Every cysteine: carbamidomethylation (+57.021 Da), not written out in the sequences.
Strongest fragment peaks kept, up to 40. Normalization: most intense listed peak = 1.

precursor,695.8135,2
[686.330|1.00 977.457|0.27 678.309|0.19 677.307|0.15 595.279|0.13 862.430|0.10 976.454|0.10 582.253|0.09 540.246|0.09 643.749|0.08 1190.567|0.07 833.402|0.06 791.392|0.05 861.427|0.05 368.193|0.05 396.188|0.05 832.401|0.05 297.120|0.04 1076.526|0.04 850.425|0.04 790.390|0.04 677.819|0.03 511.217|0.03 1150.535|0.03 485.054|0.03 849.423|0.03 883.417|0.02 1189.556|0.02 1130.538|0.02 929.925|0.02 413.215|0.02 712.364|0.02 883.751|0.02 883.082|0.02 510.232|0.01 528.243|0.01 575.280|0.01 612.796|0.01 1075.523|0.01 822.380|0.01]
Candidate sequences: {"METYEFNITDK": "60%", "something unlisted": "40%"}
Observed mass: 1389.612 Da
Fragment assignments: [(1130.538, "y9")]

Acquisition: Sample origin: Staphylococcus aureus. The sample: strain: USA300 JE2; material: cells; medium: tryptic soy agar with 100 mM MgCl2; time: 24 h growth; extract: streptavidin enrichment of probe-labelled proteins. The peptides come from proteins digested with trypsin. The mass spectrometer used was LTQ Orbitrap, with CID as the fragmentation method.